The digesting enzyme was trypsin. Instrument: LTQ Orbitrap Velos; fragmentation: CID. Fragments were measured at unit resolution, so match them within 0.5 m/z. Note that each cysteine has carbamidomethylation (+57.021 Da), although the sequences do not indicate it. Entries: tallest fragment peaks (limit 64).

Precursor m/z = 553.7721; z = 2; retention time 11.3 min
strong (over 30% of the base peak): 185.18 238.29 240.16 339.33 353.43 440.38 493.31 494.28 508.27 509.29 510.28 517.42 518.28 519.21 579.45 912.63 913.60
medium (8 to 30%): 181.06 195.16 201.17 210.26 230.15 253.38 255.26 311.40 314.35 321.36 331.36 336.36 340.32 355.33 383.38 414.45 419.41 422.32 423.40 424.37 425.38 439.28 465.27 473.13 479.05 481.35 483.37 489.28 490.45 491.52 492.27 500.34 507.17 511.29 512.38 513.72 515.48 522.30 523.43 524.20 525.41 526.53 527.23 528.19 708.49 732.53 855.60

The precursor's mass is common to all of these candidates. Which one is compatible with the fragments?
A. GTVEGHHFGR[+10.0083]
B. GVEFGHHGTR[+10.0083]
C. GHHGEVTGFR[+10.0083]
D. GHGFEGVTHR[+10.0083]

D. Matched b and y ions stand at 4 for A, 4 for B, 6 for C and 10 for D.

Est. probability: 0.99
Annotated peaks: 185.18 is y1, 522.30 is y4, 579.45 is y5, 708.49 is y6, 855.60 is y7, 912.63 is y8, 525.41 is y9++, 195.16 is b2, 500.34 is a5, 913.60 is y8 isotope